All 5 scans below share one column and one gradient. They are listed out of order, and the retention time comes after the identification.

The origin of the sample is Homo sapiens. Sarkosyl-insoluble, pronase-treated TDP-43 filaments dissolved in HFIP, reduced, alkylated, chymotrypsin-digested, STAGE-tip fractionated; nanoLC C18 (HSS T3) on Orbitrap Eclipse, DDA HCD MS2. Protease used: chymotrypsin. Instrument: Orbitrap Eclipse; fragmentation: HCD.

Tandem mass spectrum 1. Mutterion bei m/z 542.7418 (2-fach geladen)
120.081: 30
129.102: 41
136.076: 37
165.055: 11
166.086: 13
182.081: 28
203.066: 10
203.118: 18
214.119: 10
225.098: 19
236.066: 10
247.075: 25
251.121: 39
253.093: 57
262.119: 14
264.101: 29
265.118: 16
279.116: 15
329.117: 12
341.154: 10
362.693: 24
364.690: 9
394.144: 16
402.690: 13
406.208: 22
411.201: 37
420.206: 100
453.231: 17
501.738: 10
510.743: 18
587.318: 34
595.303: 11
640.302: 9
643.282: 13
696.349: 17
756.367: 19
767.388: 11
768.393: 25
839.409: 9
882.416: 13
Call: DHKFDLM(ox)Y [firm, 99%]
What each peak is:
F immonium	120.08
Y immonium	136.08
y1	182.08
a2	225.10
b2	253.09
y2-CH4SO	265.12
y2	329.12
prec-CH4SO++	510.74
y5-CH4SO	640.30
b5	643.28
b6	756.37
y6-CH4SO	768.39
b7-CH4SO	839.41
RT: 49.8 min

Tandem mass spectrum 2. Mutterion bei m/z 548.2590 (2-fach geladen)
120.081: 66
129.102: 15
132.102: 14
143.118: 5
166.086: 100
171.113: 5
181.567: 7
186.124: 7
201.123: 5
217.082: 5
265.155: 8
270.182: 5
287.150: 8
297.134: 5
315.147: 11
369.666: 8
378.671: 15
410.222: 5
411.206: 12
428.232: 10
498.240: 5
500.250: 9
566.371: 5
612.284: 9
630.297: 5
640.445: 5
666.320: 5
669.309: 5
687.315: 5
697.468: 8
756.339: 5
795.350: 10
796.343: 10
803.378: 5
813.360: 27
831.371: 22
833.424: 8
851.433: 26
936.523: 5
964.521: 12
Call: QWLSDGSGVF [firm, 99%]
What each peak is:
F immonium	120.08
y1	166.09
int LS	201.12
y2	265.16
a2	287.15
b2-H2O	297.13
b2	315.15
b3-H2O	410.22
b3-NH3	411.21
b3	428.23
b4-NH3	498.24
b5-H2O	612.28
b5	630.30
b6-H2O	669.31
b6	687.32
b7-H2O	756.34
a8	803.38
b8-H2O	813.36
b8	831.37
RT: 94.0 min

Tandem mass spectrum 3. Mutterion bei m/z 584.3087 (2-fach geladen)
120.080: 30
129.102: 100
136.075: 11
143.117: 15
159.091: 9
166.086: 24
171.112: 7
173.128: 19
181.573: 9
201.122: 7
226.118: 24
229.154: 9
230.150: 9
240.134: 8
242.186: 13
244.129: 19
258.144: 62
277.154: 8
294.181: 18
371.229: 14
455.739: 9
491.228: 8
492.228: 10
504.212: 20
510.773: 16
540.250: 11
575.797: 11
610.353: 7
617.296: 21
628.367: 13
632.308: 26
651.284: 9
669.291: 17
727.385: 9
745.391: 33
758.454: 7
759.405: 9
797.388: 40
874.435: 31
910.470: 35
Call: SGILKEMDKF [firm, 99%]
What each peak is:
F immonium	120.08
int GI-CO	143.12
y1	166.09
int GI	171.11
a3	230.15
b3-H2O	240.13
int LK	242.19
int DK	244.13
b3	258.14
y2-NH3	277.15
y2	294.18
b4	371.23
y7++	455.74
int KEMD	504.21
y4	540.25
prec-NH3++	575.80
b6-H2O	610.35
b6	628.37
y5-H2O	651.28
y5	669.29
b7	759.41
y6	797.39
b8	874.44
y7	910.47
RT: 63.3 min

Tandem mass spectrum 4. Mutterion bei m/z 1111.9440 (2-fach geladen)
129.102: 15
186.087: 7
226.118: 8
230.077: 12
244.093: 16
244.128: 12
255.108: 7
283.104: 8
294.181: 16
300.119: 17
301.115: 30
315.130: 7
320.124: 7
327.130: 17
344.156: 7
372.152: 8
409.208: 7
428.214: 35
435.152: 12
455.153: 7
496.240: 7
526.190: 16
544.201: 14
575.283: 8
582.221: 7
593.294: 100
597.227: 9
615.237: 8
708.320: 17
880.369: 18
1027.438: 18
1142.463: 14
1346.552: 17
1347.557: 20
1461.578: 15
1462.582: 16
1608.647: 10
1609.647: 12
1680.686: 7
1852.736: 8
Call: AGGDAGDAFDGFDFGDDPSDKF [firm, 99%]
What each peak is:
b3	186.09
int GGD	230.08
int GDA	244.09
int DK	244.13
b4-H2O	283.10
y2	294.18
int DPS	300.12
b4	301.12
int AGDA	315.13
int FDG	320.12
a5	344.16
b5	372.15
y3	409.21
int PSDK	428.21
int DGFD	435.15
y4	496.24
b7-H2O	526.19
b7	544.20
y5-H2O	575.28
y5	593.29
b8-H2O	597.23
b8	615.24
y6	708.32
y8	880.37
y9	1027.44
y10	1142.46
y12	1346.55
y12 isotope	1347.56
y13	1461.58
y13 isotope	1462.58
y14	1608.65
y14 isotope	1609.65
RT: 100.4 min

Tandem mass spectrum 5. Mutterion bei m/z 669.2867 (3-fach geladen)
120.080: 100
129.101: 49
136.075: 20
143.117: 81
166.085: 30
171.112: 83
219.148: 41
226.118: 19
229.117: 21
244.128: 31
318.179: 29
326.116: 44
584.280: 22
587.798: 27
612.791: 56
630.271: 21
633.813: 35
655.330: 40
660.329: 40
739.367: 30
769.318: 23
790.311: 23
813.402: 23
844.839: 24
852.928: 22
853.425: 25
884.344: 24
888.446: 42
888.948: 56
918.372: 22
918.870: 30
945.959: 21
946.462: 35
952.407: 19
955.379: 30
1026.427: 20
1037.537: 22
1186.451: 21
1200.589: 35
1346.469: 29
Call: VAFVDKC(cam)C(cam)AADDKEAC(cam)F [firm, 99%]
What each peak is:
F immonium	120.08
a2	143.12
y1	166.09
b2	171.11
int DK	244.13
b3	318.18
y2	326.12
y6	769.32
y14++	844.84
y7	884.34
y15++	918.37
y15++ isotope	918.87
y8	955.38
y9	1026.43
y10	1186.45
y11	1346.47
RT: 52.0 min